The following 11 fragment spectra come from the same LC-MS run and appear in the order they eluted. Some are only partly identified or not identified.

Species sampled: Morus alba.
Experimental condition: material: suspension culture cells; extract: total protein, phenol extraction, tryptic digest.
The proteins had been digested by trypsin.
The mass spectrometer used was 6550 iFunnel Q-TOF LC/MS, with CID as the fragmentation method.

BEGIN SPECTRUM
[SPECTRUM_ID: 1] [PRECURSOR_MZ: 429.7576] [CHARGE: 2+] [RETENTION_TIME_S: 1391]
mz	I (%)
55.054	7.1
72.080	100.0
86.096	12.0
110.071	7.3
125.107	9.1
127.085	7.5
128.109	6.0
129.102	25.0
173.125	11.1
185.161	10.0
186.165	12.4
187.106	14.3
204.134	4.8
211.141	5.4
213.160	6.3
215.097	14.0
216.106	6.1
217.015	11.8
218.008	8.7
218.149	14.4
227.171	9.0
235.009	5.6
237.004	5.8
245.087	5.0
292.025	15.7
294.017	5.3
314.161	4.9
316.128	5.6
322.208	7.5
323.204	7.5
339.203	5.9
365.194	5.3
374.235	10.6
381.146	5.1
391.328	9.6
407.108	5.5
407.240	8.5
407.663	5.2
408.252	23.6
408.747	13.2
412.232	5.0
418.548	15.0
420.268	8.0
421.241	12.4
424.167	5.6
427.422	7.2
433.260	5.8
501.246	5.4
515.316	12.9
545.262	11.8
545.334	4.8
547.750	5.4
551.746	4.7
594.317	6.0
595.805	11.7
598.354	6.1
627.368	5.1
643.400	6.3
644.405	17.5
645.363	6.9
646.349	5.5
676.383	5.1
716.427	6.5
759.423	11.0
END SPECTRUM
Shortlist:
* VDVK[+43.0058]LNK - moderate, 75%
* something else - very weak, 25%
Fragment annotation: 374.235 y3, 545.334 y4, 644.405 y5, 759.423 y6, 215.097 b2, 314.161 b3, 598.354 b5, 129.102 y1-H2O, 627.368 y5-NH3, 187.106 a2, 421.241 precursor-NH3++, 72.080 V immonium, 86.096 L/I immonium

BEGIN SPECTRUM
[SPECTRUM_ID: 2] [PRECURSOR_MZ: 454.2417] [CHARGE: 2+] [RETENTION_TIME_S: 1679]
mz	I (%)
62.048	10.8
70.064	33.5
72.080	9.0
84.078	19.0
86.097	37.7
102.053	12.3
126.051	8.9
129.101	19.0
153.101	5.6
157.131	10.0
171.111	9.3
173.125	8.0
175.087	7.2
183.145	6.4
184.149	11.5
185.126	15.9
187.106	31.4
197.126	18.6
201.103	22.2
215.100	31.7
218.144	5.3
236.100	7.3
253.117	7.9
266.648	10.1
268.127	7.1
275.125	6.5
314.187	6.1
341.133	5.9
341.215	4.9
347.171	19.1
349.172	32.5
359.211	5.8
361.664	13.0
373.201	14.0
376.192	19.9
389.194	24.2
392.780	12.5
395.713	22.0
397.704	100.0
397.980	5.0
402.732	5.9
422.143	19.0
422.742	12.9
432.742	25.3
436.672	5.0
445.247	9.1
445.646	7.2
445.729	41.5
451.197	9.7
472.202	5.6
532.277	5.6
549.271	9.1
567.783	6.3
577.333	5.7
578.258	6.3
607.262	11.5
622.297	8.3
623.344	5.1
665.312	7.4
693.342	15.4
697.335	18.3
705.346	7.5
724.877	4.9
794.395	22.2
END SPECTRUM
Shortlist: no peptide assigned

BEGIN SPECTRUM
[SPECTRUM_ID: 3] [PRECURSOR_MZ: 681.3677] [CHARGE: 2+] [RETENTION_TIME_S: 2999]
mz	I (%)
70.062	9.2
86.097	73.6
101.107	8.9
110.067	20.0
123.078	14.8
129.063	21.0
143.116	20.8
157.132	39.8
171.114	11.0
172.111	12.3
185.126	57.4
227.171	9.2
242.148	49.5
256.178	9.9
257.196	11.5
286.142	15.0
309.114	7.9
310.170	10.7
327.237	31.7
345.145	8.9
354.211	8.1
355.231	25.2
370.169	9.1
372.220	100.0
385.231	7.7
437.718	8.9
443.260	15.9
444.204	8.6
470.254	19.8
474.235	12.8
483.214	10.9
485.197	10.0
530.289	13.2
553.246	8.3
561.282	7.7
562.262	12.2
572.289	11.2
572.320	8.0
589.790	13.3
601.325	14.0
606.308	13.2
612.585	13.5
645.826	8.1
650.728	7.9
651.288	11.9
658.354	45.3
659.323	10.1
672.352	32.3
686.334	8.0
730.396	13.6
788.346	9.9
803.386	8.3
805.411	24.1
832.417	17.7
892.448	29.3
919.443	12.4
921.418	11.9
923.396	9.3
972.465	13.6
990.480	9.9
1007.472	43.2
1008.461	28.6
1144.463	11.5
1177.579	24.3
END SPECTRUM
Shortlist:
* AIGIN[+0.9840]SFGASAPAGK - strong, 90%
Fragment annotation: 372.220 y4, 443.260 y5, 530.289 y6, 601.325 y7, 658.354 y8, 805.411 y9, 892.448 y10, 1007.472 y11, 1177.579 y13, 645.826 y14++, 185.126 b2, 242.148 b3, 355.231 b4, 470.254 b5, 832.417 b9, 919.443 b10, 990.480 b11, 354.211 y4-H2O, 437.718 y10-H2O++, 686.334 b7-H2O, 972.465 b11-H2O, 157.132 a2, 327.237 a4, 672.352 precursor-H2O++, 129.063 internal GA, 70.062 P immonium, 86.097 L/I immonium, 101.107 K immonium

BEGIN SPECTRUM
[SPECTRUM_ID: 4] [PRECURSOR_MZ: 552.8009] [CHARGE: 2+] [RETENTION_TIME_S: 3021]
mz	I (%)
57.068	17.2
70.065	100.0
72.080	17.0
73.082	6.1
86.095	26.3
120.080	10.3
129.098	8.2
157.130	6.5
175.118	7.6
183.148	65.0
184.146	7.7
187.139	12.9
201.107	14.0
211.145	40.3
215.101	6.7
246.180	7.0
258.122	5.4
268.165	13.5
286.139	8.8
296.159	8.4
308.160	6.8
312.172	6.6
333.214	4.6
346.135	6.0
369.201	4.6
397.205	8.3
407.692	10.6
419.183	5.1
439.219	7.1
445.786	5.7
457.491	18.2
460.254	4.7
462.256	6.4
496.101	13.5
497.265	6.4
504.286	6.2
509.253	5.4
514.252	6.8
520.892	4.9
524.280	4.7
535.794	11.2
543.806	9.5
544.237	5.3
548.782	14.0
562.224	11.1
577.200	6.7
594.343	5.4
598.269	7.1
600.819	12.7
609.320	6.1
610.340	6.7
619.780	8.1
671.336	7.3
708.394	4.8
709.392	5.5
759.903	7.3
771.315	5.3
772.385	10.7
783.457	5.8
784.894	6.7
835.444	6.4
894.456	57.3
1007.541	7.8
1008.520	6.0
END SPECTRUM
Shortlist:
* PIGEVFESVK - very strong, 99%
Fragment annotation: 246.180 y2, 333.214 y3, 462.256 y4, 609.320 y5, 708.394 y6, 894.456 y8, 1007.541 y9, 211.145 b2, 268.165 b3, 397.205 b4, 772.385 b7, 296.159 y5-H2O++, 439.219 y8-NH3++, 183.148 a2, 286.139 internal GEV, 70.065 P immonium, 72.080 V immonium, 86.095 L/I immonium, 120.080 F immonium

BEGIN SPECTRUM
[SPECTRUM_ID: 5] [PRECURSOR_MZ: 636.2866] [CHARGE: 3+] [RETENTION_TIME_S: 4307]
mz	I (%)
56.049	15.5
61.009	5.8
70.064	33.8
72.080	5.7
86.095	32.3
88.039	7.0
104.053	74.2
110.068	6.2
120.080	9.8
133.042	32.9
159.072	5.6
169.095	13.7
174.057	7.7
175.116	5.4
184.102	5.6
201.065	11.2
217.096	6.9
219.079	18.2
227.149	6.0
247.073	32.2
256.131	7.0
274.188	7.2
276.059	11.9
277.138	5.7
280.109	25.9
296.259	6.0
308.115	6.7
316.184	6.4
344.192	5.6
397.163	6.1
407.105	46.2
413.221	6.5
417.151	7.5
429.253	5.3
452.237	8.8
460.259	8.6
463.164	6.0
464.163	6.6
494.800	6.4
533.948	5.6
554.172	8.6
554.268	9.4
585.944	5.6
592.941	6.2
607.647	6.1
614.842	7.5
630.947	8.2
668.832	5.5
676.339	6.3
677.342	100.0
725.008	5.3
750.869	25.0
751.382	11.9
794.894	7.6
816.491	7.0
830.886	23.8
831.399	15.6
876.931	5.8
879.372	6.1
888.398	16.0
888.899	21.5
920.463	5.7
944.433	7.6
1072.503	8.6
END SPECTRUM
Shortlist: none found

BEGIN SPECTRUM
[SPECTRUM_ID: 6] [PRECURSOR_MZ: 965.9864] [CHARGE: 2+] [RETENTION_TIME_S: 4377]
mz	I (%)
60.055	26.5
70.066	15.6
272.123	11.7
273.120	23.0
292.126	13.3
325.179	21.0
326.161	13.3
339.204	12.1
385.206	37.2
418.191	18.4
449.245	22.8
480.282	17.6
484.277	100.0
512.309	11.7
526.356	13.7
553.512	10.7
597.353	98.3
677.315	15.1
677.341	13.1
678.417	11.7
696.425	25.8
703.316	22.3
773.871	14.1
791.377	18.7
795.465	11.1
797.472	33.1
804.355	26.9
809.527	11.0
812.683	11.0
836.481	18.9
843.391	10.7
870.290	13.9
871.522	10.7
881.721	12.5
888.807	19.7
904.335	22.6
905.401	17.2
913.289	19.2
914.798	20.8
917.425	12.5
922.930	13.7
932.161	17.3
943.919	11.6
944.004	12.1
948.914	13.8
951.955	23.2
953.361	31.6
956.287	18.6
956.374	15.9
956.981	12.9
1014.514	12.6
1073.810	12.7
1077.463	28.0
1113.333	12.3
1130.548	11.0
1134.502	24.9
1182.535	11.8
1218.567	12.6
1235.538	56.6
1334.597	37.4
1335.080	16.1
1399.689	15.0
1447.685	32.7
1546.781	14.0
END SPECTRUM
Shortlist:
* DGVIVLVTGC[+57.0215]LT[+27.9949]GNNNEK - very weak, 35%
* DGVIVLVTGC[+57.0215]LTGNNNEK[+27.9949] - very weak, 30%
* something else - very weak, 35%
Positional isomers that this scan does not fully resolve.
Fragment annotation, assuming the first: 804.355 y7, 917.425 y8, 1077.463 y9, 1134.502 y10, 1235.538 y11, 1334.597 y12, 1447.685 y13, 1546.781 y14, 773.871 y14++, 272.123 b3, 385.206 b4, 484.277 b5, 597.353 b6, 696.425 b7, 797.472 b8, 1014.514 b10, 678.417 b7-H2O, 836.481 b9-H2O, 956.981 precursor-H2O++

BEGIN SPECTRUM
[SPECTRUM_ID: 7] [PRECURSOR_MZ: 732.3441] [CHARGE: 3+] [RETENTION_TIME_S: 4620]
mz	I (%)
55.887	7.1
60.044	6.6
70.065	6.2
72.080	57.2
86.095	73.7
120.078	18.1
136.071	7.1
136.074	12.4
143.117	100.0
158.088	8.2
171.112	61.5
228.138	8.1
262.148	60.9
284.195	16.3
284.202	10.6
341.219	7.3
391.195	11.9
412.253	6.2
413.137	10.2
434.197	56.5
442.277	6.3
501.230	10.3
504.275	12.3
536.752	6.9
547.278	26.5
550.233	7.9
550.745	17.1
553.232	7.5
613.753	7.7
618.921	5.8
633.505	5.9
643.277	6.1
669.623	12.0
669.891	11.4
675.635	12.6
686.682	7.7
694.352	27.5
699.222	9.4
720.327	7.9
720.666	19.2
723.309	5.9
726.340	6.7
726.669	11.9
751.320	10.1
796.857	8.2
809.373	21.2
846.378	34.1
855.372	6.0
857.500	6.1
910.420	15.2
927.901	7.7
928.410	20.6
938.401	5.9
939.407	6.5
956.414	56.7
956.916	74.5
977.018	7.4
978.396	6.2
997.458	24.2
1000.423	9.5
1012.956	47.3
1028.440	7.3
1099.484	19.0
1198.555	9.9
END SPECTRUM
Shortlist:
* GILGYTEEDVVSTDFIGDSR and a sodium ion in place of a proton (+21.982 Da), position not fixed by the fragments - strong, 90%
Fragment annotation: 262.148 y2, 434.197 y4, 547.278 y5, 694.352 y6, 809.373 y7, 910.420 y8, 997.458 y9, 720.327 y13++, 846.378 y15++, 927.901 y16++, 956.414 y17++, 1012.956 y18++, 675.635 y18+++, 171.112 b2, 284.195 b3, 341.219 b4, 504.275 b5, 1000.423 b9, 1099.484 b10, 1198.555 b11, 143.117 a2, 726.340 precursor-H2O+++, 726.669 precursor-NH3+++, 60.044 S immonium, 72.080 V immonium, 86.095 L/I immonium, 120.078 F immonium, 136.074 Y immonium, 956.916 y17++ isotope

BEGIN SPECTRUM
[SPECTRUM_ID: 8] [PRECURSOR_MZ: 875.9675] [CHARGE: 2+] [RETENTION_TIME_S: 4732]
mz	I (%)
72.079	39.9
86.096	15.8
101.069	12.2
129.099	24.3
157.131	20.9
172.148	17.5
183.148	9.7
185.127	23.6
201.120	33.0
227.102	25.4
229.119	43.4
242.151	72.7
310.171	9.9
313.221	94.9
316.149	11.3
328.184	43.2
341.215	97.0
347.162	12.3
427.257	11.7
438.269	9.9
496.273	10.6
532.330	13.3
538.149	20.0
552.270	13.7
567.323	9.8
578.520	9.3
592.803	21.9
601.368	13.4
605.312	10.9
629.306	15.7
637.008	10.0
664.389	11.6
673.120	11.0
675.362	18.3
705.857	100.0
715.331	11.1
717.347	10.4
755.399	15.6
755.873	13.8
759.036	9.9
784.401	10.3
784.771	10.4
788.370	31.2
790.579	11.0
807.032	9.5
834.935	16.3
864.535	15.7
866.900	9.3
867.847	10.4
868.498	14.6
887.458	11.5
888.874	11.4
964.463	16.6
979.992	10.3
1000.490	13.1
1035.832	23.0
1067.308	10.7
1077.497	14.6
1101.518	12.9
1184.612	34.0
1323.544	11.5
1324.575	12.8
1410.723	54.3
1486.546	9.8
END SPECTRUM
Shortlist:
* AIGVPEPLSVYVDTYK - very strong, 99%
Fragment annotation: 310.171 y2, 788.370 y6, 887.458 y7, 1184.612 y10, 592.803 y10++, 1410.723 y12, 705.857 y12++, 755.399 y13++, 185.127 b2, 242.151 b3, 341.215 b4, 438.269 b5, 567.323 b6, 157.131 a2, 313.221 a4, 201.120 internal LS, 227.102 internal PE, 316.149 internal VDT, 72.079 V immonium, 86.096 L/I immonium

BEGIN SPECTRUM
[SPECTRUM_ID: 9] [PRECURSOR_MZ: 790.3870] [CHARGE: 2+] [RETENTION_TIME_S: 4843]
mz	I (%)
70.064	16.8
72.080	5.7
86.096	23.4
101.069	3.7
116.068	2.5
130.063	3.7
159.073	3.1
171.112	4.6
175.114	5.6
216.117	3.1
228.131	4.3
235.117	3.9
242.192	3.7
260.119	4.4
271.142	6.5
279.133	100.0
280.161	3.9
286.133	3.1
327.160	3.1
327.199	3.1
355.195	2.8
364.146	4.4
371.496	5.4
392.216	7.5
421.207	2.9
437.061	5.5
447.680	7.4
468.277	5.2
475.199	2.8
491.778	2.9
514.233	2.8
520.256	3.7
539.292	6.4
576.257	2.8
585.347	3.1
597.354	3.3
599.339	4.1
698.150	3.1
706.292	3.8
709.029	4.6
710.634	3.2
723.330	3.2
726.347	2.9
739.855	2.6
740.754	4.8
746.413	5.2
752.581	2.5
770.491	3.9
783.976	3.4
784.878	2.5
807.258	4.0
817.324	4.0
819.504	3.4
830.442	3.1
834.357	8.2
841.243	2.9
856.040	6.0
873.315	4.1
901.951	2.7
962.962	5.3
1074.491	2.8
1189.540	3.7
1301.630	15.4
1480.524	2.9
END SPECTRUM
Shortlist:
* NTFDDIQPGSIIPY - weak, 45%
* something else - weak, 55%
Fragment annotation: 279.133 y2, 392.216 y3, 746.413 y7, 706.292 b6, 834.357 b7, 1301.630 b12, 817.324 b7-NH3, 355.195 internal PGSI, 364.146 internal TFD, 468.277 internal PGSII, 70.064 P immonium, 86.096 L/I immonium, 101.069 Q immonium

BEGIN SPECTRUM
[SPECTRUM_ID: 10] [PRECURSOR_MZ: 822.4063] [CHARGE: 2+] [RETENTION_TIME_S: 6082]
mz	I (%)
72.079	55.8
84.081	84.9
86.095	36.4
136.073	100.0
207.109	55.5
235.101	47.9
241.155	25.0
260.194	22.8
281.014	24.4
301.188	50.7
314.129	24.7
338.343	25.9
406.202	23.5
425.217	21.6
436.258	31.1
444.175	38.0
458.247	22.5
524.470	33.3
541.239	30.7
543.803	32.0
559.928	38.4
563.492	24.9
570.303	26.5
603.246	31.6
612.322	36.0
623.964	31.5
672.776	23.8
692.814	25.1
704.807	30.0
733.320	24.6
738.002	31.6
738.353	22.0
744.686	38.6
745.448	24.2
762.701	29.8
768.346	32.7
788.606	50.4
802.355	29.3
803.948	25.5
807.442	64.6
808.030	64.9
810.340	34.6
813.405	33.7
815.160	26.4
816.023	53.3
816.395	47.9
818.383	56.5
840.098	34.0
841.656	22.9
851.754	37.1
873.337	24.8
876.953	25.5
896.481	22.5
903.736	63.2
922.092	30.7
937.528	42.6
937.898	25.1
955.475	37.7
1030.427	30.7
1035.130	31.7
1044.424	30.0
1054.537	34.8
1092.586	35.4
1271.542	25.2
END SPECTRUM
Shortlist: none found

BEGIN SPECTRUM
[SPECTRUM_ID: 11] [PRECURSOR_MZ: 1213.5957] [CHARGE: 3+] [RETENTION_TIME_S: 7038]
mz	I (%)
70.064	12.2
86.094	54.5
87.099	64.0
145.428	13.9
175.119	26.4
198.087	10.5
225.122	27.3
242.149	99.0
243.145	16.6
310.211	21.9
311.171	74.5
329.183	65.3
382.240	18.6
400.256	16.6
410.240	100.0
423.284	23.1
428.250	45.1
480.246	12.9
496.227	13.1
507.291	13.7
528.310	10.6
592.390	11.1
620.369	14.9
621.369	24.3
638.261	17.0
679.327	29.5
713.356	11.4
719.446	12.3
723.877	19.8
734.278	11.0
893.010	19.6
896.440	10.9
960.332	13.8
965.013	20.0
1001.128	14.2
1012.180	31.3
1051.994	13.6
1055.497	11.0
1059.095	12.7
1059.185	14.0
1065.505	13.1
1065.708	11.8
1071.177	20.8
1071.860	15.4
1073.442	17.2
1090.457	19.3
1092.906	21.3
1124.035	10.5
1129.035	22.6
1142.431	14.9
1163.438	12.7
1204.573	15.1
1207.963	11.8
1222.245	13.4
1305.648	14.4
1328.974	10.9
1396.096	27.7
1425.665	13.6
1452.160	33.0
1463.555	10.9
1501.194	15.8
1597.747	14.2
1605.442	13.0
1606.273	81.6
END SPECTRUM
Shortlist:
* IQSVPLVIGQFMEMVDQNNGIVGSTTGSNYYVR, carrying a sodium ion in place of a proton (+21.982 Da) at an undetermined site - weak, 40%
* something else - weak, 60%
Fragment annotation: 175.119 y1, 1204.573 y11, 1501.194 y27++, 1606.273 y29++, 242.149 b2, 329.183 b3, 428.250 b4, 1597.747 y29-NH3++, 225.122 b2-NH3, 311.171 b3-H2O, 410.240 b4-H2O, 507.291 b5-H2O, 620.369 b6-H2O, 621.369 b6-NH3, 719.446 b7-H2O, 400.256 a4, 310.211 internal VPL, 70.064 P immonium, 86.094 L/I immonium